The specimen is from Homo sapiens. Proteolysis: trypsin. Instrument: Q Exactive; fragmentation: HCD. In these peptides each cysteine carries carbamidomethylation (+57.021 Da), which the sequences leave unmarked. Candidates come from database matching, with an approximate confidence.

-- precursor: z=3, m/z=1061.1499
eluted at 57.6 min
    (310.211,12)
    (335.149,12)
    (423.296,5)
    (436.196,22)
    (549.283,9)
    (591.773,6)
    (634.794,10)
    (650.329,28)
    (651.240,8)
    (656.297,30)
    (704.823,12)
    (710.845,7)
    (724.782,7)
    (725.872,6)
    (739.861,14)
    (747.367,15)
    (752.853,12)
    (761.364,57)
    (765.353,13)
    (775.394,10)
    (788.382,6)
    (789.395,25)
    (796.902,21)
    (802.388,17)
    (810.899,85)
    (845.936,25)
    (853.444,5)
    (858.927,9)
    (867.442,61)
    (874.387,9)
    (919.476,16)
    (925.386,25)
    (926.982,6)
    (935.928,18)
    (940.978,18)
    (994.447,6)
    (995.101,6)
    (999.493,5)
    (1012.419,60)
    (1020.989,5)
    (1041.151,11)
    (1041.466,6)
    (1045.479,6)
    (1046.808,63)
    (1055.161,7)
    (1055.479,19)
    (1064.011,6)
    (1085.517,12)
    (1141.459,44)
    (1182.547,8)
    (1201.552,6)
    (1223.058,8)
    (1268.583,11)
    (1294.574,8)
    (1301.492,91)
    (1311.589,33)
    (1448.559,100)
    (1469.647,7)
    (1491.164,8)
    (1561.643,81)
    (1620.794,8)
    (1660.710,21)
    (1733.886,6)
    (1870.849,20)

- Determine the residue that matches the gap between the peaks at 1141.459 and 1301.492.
  Here the gap is 160.033, a match for cysteine (C) with carbamidomethylation with its residue mass of 160.031.

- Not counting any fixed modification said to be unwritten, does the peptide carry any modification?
  Yes - carbamylation on K8.

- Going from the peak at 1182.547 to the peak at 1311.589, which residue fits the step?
  Gap of 129.042 observed, consistent with residue mass 129.043 for glutamate (E).

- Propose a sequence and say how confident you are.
  1. TVYCNVHK[+43.0058]HEPLVLFCESCDTLTCR [90%]

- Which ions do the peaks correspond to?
  310.211 int. PLV, 335.149 y2, 423.296 int. PLVL, 436.196 y3, 549.283 y4, 591.773 b9++, 650.329 y5, 656.297 b10++, 704.823 b11++, 724.782 y11++, 752.853 b12-NH3++, 761.364 b12++, 765.353 y6, 802.388 b13-NH3++, 810.899 b13++, 858.927 b14-NH3++, 867.442 b14++, 874.387 b7, 925.386 y7, 935.928 y15++, 940.978 b15++, 994.447 y23+++, 1012.419 y8, 1020.989 b16++, 1045.479 b8, 1055.479 parent-NH3+++, 1085.517 b17++, 1141.459 y9, 1182.547 b9, 1223.058 y19++, 1294.574 b10-NH3, 1301.492 y10, 1311.589 b10, 1448.559 y11, 1491.164 y23++, 1561.643 y12, 1620.794 b13, 1660.710 y13, 1733.886 b14, 1870.849 y15